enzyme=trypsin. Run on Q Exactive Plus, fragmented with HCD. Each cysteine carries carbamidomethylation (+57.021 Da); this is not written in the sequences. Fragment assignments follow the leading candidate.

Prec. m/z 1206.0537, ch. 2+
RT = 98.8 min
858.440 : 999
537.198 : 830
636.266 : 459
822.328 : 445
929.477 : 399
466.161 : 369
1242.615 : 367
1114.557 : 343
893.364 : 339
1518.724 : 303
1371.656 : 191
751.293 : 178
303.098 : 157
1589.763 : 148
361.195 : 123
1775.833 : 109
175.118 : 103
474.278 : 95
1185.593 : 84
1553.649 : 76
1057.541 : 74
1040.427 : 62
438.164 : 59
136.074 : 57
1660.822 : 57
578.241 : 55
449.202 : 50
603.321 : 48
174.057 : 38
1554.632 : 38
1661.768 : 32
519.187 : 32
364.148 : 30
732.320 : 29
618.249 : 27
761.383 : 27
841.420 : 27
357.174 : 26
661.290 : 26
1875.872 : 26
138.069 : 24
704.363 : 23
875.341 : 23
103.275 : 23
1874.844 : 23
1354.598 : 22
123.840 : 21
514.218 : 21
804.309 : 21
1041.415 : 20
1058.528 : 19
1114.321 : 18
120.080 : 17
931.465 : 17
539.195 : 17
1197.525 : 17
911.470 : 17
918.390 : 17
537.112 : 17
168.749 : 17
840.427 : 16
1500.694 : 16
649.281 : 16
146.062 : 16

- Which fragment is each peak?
  175.118 -> y1 +R; 361.195 -> y2 +W; 474.278 -> y3 +I; 603.321 -> y4 +E; 704.363 -> y5 +T; 761.383 -> y6 +G; 858.440 -> y7 +P; 929.477 -> y8 +A; 1057.541 -> y9 +Q; 1114.557 -> y10 +G; 1185.593 -> y11 +A; 1242.615 -> y12 +G; 1371.656 -> y13 +E; 1518.724 -> y14 +F; 1589.763 -> y15 +A; 1775.833 -> y17 +DA; 174.057 -> b1 +[Acetyl]-M; 303.098 -> b2 +E; 466.161 -> b3 +Y; 537.198 -> b4 +A; 636.266 -> b5 +V; 751.293 -> b6 +D; 822.328 -> b7 +A; 893.364 -> b8 +A; 1040.427 -> b9 +F; 1553.649 -> b15; 840.427 -> y7-18; 841.420 -> y7-17; 911.470 -> y8-18; 519.187 -> b4-18; 618.249 -> b5-18; 146.062 -> a1; 438.164 -> a3; 1197.525 -> precursor-17^2+; 357.174 -> int AVDA; 364.148 -> int EYA; 449.202 -> int YAVD; 120.080 -> Imm-F; 136.074 -> Imm-Y

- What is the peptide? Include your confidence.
  [Acetyl]-MEYAVDAAFEGAGQAPGTEIWR 0.99

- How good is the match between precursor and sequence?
  Error +1.2 ppm vs. calculated m/z 1206.0523.

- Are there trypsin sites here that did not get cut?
  None present.